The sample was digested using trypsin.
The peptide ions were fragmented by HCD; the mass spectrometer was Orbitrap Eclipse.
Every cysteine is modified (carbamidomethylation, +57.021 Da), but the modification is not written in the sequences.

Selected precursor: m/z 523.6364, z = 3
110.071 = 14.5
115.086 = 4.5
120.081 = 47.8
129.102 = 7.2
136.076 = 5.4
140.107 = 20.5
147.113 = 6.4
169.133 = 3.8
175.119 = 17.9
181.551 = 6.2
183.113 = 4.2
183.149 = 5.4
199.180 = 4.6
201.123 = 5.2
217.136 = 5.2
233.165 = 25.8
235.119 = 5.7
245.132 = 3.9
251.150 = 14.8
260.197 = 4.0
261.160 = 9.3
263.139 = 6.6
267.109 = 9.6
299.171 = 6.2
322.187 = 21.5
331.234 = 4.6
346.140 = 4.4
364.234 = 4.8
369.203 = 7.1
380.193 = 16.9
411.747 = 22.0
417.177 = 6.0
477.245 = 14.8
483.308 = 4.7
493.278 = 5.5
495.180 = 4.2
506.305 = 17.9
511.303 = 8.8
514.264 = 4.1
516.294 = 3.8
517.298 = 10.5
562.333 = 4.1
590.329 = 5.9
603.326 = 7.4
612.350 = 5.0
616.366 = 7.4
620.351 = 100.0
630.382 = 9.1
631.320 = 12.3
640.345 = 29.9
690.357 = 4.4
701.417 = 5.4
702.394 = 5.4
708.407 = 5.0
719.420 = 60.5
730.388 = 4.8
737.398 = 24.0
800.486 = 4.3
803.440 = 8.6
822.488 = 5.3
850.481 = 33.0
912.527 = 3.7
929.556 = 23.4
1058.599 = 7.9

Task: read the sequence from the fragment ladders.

Precursor record: m/z 523.6364 | charge 3+ | neutral mass 1567.887 Da.

y fragments, read from the C-terminus, starting with one water and one proton (19.018):
y1 175.119: +156.101 = R
y2 322.187: +147.068 = F
y 506.305: +184.118 = a gap consistent with A + L/I
y 620.351: +114.046 = N
y 719.420: +99.069 = V
y 929.556: +210.136 = a gap consistent with L/I + P
y 1058.599: +129.043 = E
End of the y ladder to MH+: 510.30 = a stretch of undetermined residues

Start at 1.007 (a proton) and follow the b series from the N-terminus:
b2 261.160: +260.153 = a gap consistent with F + L/I
b4 511.303: +250.143 = a gap consistent with H + L/I
b5 640.345: +129.042 = E
b6 737.398: +97.053 = P
b7 850.481: +113.083 = L/I

Sequence with mass gaps: [260.153][250.143]EPLVN[184.118]FR. Mass does not tell L from I, so L stands for either.

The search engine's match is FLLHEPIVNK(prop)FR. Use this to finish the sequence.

The gap of 260.153 is FL, calculated 260.152.
The gap of 250.143 is LH, calculated 250.143.
The gap of 184.118 is K(prop), calculated 184.121.
Whole peptide: calculated 1567.887 Da, measured 1567.887.

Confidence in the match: 90%
Explained peaks:
175.119 → y1
322.187 → y2
506.305 → y3
620.351 → y4
719.420 → y5
929.556 → y7
1058.599 → y8
261.160 → b2
511.303 → b4
640.345 → b5
737.398 → b6
369.203 → b6 2+
850.481 → b7
603.326 → y4-NH3
702.394 → y5-NH3
912.527 → y7-NH3
233.165 → a2
483.308 → a4
612.350 → a5
822.488 → a7
251.150 → internal LH
267.109 → internal HE
299.171 → internal NK(prop)
364.234 → internal LLH
380.193 → internal LHE
477.245 → internal LHEP
493.278 → internal LLHE
110.071 → imm. H
120.081 → imm. F